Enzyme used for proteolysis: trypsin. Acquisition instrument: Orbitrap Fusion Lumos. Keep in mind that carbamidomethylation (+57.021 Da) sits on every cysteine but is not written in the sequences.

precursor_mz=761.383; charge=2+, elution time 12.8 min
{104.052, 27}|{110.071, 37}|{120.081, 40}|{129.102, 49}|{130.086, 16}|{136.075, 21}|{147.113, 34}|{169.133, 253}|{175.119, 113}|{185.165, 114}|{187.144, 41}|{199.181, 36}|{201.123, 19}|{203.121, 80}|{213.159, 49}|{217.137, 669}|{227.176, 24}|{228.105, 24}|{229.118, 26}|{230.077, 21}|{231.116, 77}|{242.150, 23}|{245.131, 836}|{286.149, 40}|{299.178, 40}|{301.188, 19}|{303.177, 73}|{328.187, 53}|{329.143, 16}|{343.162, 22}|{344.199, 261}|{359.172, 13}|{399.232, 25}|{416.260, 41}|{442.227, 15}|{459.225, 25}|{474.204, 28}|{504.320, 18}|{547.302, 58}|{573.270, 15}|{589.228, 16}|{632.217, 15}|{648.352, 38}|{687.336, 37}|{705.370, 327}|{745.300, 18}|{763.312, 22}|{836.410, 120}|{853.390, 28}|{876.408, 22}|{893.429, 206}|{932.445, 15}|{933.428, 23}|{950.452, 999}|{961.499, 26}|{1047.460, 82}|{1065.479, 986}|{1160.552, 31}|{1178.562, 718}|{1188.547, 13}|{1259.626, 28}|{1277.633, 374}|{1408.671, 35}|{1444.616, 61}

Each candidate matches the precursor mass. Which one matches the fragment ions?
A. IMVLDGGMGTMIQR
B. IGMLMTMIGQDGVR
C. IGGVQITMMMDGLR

Option: A; peptide: IMVLDGGMGTMIQR. The matched b and y ions number 15 for A, 2 for B and 3 for C.

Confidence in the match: 99%
Peak assignments: 175.119 (y1+ +R) | 303.177 (y2+ +Q) | 416.260 (y3+ +I) | 547.302 (y4+ +M) | 648.352 (y5+ +T) | 705.370 (y6+ +G) | 836.410 (y7+ +M) | 893.429 (y8+ +G) | 950.452 (y9+ +G) | 1065.479 (y10+ +D) | 1178.562 (y11+ +L) | 1277.633 (y12+ +V) | 1408.671 (y13+ +M) | 245.131 (b2+ +IM) | 344.199 (b3+ +V) | 286.149 (y2-NH3+) | 399.232 (y3-NH3+) | 876.408 (y8-NH3+) | 932.445 (y9-H2O+) | 933.428 (y9-NH3+) | 1047.460 (y10-H2O+) | 1160.552 (y11-H2O+) | 1259.626 (y12-H2O+) | 217.137 (a2+) | 185.165 (int(VL-CO)) | 201.123 (int(LD-CO)) | 203.121 (int(MV-CO)) | 213.159 (int(VL)) | 229.118 (int(LD)) | 230.077 (int(DGG)) | 231.116 (int(MV)) | 242.150 (int(IQ)) | 328.187 (int(VLD)) | 343.162 (int(LDGG)) | 459.225 (int(MVLD)) | 104.052 (Imm-M)